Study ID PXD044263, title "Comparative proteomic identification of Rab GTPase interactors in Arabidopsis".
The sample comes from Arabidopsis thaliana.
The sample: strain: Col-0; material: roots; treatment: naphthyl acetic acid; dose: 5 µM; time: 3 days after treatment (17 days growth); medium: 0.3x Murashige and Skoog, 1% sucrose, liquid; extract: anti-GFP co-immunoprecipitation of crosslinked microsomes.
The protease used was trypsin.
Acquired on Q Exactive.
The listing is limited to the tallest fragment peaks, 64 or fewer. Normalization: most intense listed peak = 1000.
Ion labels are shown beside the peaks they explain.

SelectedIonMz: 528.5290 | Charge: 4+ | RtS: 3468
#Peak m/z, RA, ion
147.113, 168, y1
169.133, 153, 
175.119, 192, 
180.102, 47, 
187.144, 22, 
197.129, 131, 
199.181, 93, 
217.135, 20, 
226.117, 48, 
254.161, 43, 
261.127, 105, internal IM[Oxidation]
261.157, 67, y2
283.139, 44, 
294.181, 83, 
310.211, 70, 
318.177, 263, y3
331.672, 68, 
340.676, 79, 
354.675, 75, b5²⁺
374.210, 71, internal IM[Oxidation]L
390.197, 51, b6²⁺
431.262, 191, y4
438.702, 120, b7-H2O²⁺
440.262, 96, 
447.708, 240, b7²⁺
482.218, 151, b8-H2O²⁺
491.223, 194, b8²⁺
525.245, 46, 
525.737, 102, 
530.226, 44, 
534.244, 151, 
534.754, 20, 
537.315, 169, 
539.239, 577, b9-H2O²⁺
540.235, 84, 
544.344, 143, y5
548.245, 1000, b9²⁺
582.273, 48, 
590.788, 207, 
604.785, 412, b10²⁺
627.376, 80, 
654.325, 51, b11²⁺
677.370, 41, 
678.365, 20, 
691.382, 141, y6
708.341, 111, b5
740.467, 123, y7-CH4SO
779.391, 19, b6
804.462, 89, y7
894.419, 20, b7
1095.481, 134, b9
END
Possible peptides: {"ELRD[Carbamidomethyl]HADSNIVIM[Oxidation]LIGNK": "30%", "E[Carbamidomethyl]LRDHADSNIVIM[Oxidation]LIGNK": "20%", "ELRDH[Carbamidomethyl]ADSNIVIM[Oxidation]LIGNK": "15%", "[Carbamidomethyl]-ELRDHADSNIVIM[Oxidation]LIGNK": "10%"}
Neutral mass: 2110.087 Da